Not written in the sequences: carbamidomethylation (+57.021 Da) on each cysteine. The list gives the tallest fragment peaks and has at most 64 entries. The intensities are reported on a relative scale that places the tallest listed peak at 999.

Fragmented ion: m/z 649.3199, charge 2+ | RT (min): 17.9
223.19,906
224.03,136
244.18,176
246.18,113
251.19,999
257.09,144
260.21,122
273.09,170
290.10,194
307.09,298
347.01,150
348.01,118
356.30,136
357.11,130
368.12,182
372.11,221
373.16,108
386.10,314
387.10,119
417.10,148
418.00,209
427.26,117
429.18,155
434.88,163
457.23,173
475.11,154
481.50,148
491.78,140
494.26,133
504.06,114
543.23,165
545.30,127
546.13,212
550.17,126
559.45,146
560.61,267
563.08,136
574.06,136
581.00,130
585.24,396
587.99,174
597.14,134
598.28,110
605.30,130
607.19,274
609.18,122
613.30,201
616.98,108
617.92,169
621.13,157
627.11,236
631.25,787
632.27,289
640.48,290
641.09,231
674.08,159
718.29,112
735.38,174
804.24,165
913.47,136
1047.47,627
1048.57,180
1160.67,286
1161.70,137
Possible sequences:
  HLNELQQQCK - 0.99
Monoisotopic mass: 1296.6245 Da
Error: +0.6 ppm
Explained intensity: 33%
Observed mass: 1296.625 Da
Fragment annotation: y(2) +CK = 307.09; y(8) = 1047.47; y(9) +L = 1160.67; y(9)++ = 581.00; b(2) +HL = 251.19; b(4) +NE = 494.26; b(6) +LQ = 735.38; y(2)-NH3 = 290.10; y(4)-H2O = 545.30; a(2) = 223.19; prec-H2O++ = 640.48; y(8) isotope = 1048.57; y(9) isotope = 1161.70

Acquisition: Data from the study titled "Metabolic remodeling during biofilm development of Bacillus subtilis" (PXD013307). The sample analysed here came from Bacillus subtilis subsp. subtilis NCIB 3610 = ATCC 6051 = DSM 10. Conditions of this sample: strain: NCIB 3610; material: pellicle biofilm cells; time: 32 h. Protein digestion was performed with trypsin. The spectra were recorded with HCD fragmentation. Fragment m/z values are accurate only to about 0.5.